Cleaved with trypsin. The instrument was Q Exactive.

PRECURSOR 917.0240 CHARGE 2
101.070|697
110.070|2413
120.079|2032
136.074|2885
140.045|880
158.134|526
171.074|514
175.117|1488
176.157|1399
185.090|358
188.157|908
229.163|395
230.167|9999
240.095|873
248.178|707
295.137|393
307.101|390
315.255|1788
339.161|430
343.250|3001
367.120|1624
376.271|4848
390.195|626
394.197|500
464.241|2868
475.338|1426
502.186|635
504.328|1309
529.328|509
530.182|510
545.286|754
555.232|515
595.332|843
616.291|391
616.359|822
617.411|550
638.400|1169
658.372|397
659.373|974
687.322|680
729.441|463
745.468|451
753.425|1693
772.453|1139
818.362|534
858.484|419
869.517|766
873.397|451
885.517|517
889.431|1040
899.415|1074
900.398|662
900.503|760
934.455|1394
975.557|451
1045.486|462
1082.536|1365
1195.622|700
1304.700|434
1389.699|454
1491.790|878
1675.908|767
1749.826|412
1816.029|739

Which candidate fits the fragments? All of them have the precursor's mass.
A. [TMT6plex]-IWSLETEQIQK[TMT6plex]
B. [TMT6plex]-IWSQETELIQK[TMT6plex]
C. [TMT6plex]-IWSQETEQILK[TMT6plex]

It is A, [TMT6plex]-IWSLETEQIQK[TMT6plex].

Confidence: confident, 99%
What each peak is: 101.070 is imm(Q), 230.167 is whole tag, 315.255 is a1, 343.250 is b1, 376.271 is y1, 504.328 is y2, 529.328 is b2, 616.359 is b3, 617.411 is y3, 729.441 is b4, 745.468 is y4, 858.484 is b5, 975.557 is y6, 1304.700 is y9